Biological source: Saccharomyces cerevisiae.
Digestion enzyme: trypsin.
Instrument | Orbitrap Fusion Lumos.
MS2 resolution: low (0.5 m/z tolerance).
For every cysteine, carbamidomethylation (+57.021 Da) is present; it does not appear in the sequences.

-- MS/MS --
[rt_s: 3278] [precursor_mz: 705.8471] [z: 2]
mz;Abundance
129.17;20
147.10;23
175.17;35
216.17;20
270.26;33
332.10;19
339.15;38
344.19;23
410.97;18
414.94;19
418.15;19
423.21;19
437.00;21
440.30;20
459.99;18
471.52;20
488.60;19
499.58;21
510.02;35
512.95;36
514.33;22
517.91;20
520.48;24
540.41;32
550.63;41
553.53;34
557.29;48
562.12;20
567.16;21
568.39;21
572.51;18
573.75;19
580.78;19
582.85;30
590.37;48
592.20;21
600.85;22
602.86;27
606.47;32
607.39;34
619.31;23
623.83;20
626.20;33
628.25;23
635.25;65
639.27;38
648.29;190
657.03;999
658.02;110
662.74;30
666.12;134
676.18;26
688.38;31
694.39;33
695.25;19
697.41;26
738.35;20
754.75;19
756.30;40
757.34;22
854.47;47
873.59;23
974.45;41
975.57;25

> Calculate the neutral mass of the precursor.
1409.680 Da. Working: subtract the proton mass 1.00728 from the m/z, then multiply by 2.

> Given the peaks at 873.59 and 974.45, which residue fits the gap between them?
The peaks are 100.86 apart, matching threonine (T) with residue mass 101.05.

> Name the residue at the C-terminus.
Arginine, written R.

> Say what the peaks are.
175.17 (y1), 557.29 (y5), 873.59 (y9), 974.45 (y10), 270.26 (b2), 854.47 (b8), 540.41 (y5-NH3), 339.15 (b3-H3PO4), 440.30 (b4-H3PO4), 607.39 (b5-H2O), 694.39 (b6-H2O), 756.30 (b8-H3PO4), 657.03 (precursor-H3PO4++), 757.34 (b8-H3PO4 isotope), 975.57 (y10 isotope)

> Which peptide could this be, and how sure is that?
RLS(+79.97)TSSAAPPTSR
Posterior probability: 95%
Not ruled out: n/a

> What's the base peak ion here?
mz=657.03; ion=precursor-H3PO4++; description=the whole peptide after loss of phosphoric acid

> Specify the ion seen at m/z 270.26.
The peak at m/z 270.26 is the ion b2, which here means the first 2 residues (RL), charge 1+.